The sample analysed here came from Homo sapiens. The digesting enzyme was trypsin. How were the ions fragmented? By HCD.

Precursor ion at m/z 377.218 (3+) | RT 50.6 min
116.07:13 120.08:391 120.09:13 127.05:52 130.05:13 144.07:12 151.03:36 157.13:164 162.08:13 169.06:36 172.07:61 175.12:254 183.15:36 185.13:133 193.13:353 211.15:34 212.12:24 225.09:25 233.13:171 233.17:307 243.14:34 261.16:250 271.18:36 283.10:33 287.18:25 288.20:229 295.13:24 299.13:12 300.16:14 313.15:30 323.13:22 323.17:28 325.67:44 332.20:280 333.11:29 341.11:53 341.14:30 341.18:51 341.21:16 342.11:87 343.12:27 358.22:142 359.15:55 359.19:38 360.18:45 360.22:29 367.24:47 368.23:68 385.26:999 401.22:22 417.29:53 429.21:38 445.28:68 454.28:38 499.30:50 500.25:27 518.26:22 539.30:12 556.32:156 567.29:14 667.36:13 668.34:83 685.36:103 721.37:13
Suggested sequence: FLALEGNPLR (almost certain)
Modifications: none; Monoisotopic mass: 1128.6291 Da; Explained intensity: 75%; Taxon: Homo sapiens; Order not fixed by the main ion series: F1-L2
Matched peaks: y3 = 385.26 | Imm-F = 120.08 | y3++ = 193.13 | a2 = 233.17 | b3 = 332.20 | y1 = 175.12 | b2 = 261.16 | y2 = 288.20 | internal LA-CO = 157.13 | y5 = 556.32 | internal LA = 185.13 | y6 = 685.36 | y6-NH3 = 668.34 | b4 = 445.28 | y3-NH3 = 368.23 | internal GN = 172.07 | a4 = 417.29 | y4 = 499.30 | y3-H2O = 367.24 | internal PL-CO = 183.15 | y2-NH3 = 271.18 | internal LE = 243.14 | internal PL = 211.15 | internal LEG = 300.16 | y6-H2O = 667.36 | y5-NH3 = 539.30